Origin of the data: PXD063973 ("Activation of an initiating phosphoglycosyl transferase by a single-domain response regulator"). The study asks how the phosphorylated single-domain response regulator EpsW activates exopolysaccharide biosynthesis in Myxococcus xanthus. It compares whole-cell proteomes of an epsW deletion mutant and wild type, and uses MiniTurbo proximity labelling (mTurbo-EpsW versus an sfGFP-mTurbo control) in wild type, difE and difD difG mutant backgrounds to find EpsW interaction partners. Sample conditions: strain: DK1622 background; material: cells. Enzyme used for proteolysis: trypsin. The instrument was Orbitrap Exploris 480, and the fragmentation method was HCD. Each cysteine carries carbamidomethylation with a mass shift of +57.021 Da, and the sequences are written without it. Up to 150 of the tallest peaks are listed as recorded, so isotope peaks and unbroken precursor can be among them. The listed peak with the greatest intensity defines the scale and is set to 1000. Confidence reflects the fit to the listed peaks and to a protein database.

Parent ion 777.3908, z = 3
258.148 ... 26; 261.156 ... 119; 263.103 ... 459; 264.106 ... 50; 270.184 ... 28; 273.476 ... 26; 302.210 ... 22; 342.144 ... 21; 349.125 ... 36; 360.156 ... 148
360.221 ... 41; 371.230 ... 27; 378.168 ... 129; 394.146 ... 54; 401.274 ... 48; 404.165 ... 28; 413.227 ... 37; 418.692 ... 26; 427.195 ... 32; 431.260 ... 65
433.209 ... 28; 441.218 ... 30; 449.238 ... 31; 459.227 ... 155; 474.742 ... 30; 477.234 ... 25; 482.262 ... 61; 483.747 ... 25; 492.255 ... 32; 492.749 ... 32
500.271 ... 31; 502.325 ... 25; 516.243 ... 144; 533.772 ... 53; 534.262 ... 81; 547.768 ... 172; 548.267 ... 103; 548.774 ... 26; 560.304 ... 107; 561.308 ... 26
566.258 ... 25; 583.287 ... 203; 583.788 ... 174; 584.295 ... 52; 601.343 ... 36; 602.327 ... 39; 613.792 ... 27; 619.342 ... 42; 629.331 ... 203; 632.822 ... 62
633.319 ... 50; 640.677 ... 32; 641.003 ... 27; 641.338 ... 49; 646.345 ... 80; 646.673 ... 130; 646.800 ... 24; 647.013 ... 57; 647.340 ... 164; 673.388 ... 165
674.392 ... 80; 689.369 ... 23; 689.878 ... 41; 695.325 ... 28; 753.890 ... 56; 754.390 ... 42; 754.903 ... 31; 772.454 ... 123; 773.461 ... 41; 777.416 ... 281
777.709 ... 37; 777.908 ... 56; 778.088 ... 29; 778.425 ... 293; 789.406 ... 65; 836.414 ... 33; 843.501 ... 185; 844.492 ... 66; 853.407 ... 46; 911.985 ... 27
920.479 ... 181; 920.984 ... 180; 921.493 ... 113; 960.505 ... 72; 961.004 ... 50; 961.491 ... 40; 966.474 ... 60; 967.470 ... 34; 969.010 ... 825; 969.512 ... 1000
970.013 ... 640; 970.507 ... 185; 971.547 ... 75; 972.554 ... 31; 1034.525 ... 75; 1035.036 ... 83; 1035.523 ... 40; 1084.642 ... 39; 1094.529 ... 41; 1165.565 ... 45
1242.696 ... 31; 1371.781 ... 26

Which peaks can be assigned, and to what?
261.156 (y3), 360.221 (y4), 431.260 (y5), 560.304 (y6), 673.388 (y7), 772.454 (y8), 843.501 (y9), 971.547 (y10), 1084.642 (y11), 1242.696 (y13), 754.903 (y15++), 920.479 (y18++), 969.010 (y19++), 646.345 (y19+++), 1034.525 (y20++), 263.103 (b2), 394.146 (b3), 911.985 (y18-NH3++), 960.505 (y19-NH3++), 264.106 (b2 isotope), 561.308 (y6 isotope), 674.392 (y7 isotope), 773.461 (y8 isotope), 920.984 (y18++ isotope), 921.493 (y18++ 2nd isotope), 961.004 (y19-NH3++ isotope), 969.512 (y19++ isotope), 970.013 (y19++ 2nd isotope), 970.507 (y19++ 3rd isotope), 972.554 (y10 isotope)

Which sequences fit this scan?
DFMPPAYHEGTLQAVIEAVGGK (0.99)